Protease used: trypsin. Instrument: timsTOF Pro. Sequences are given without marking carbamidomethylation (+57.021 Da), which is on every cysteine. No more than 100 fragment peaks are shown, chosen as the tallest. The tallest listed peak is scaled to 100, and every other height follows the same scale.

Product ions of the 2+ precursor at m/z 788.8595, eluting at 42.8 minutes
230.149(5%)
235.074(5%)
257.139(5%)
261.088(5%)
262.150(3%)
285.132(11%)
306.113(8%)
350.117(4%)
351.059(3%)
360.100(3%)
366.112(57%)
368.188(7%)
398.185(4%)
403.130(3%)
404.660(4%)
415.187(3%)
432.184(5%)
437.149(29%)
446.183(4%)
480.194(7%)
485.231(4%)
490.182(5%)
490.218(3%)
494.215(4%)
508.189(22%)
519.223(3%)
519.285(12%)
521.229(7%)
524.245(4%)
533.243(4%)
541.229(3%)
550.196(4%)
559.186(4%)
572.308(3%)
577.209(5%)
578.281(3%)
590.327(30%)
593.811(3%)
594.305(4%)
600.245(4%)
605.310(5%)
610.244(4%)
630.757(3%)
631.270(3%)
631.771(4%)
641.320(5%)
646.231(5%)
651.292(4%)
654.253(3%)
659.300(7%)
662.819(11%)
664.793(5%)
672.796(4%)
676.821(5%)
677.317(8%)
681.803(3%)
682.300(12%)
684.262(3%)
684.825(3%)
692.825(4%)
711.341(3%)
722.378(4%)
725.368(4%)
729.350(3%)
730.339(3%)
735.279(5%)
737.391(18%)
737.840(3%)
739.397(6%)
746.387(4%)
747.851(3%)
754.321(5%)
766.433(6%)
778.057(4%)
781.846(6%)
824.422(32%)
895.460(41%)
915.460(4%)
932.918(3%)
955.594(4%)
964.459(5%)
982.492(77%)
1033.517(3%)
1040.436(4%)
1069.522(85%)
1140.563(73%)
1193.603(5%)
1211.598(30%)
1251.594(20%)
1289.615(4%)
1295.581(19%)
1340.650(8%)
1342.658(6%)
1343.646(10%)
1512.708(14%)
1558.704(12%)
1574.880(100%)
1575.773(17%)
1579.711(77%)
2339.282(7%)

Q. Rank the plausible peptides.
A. SM(ox)MAASSASFAGSLSR 95%

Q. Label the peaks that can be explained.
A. [(1069.522, "y11"), (982.492, "y10"), (1140.563, "y12"), (366.112, "b3"), (895.460, "y9"), (824.422, "y8"), (590.327, "y6"), (1211.598, "y13"), (437.149, "b4"), (508.189, "b5"), (737.391, "y7"), (519.285, "y5"), (662.819, "y14-18^2"), (480.194, "a5"), (490.182, "b5-18"), (235.074, "b2"), (735.279, "b8-18"), (577.209, "b6-18"), (350.117, "internal M(ox)MA"), (572.308, "y6-18"), (262.150, "y2")]

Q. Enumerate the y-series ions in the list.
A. y2, y5, y6, y7, y8, y9, y10, y11, y12 and y13.

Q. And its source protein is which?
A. Vitellogenin (LOC115192166, A0A674F6W7, Salmo trutta), residues 947 to 962.

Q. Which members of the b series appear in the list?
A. b2, b3, b4 and b5.

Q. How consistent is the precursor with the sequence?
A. Theoretical m/z 788.8583; mass error +1.5 ppm.